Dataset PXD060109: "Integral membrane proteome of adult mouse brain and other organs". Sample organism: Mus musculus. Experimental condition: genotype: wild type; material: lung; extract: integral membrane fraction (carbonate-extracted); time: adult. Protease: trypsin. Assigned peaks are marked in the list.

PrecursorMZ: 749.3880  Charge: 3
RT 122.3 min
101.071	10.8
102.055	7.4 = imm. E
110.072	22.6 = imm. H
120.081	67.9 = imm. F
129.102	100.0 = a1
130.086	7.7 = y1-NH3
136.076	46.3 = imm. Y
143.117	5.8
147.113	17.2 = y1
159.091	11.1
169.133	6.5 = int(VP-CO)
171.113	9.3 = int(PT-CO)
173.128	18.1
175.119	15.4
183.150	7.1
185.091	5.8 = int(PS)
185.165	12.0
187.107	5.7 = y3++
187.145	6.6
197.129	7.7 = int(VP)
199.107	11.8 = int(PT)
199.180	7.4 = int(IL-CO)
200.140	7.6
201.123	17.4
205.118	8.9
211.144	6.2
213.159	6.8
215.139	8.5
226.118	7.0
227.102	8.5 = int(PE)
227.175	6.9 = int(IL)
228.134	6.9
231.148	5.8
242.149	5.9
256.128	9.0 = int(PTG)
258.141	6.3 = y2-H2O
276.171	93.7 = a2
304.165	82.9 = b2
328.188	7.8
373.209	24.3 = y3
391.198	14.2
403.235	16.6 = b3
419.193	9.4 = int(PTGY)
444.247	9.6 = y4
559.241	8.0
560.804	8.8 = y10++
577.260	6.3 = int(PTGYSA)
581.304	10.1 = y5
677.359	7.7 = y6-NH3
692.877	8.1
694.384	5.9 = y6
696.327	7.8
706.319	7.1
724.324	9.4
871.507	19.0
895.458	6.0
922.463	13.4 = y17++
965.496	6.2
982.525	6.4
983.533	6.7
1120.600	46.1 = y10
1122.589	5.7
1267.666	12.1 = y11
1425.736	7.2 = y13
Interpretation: [Carbamidomethyl]-VFVPTGYSAFPSEILHAPEK, 70%
Neutral mass: 2245.142 Da